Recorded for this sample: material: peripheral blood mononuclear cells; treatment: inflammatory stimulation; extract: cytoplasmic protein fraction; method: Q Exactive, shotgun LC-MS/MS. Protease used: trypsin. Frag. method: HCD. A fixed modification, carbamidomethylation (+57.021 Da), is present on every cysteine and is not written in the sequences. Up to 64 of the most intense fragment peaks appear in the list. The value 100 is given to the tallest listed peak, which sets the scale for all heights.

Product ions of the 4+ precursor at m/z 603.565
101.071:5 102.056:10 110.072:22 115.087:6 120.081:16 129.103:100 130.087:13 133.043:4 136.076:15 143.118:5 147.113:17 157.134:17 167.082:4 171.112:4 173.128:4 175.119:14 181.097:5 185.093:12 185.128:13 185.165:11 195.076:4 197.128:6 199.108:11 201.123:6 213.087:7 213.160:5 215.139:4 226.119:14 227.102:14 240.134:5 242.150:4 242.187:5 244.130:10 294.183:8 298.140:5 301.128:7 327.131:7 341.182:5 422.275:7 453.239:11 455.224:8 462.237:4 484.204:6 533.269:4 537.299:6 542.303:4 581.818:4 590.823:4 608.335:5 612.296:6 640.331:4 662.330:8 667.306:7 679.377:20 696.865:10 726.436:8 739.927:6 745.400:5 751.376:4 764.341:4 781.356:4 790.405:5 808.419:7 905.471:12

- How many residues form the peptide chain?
  It has 21 residues.

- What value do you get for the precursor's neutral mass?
  The calculation (m/z − 1.00728) × 4 returns 2410.231 Da.

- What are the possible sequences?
  LALKYHPDKNPDNPEAADKFK, probability 0.99

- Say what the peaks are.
  102.056 (imm E), 110.072 (imm H), 120.081 (imm F), 129.103 (y1-H2O+), 130.087 (y1-NH3+), 136.076 (imm Y), 147.113 (y1+), 157.134 (a2+), 185.128 (b2+), 294.183 (y2+), 298.140 (int(PEA)), 327.131 (int(NPD)), 341.182 (int(PDK)), 422.275 (y3+), 453.239 (y8++), 455.224 (int(PDKN)), 462.237 (int(ADKF)), 484.204 (int(PEAAD)), 537.299 (y4+), 581.818 (b10-H2O++), 590.823 (b10++), 608.335 (y5+), 612.296 (int(PEAADK)), 667.306 (int(PDKNPD)), 679.377 (y6+), 696.865 (b12++), 726.436 (b6+), 790.405 (y7-H2O+), 808.419 (y7+), 905.471 (y8+)

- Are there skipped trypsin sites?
  missed=3; after K4, K9 and K19.

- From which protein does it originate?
  DnaJ homolog subfamily C member 5 (DNAJC5, Q9H3Z4), residues 38 to 58.

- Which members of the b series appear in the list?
  b2, b6, b10 and b12.

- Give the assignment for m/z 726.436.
  What appears at m/z 726.436 is b6+, namely the first 6 residues (LALKYH), charge 1+.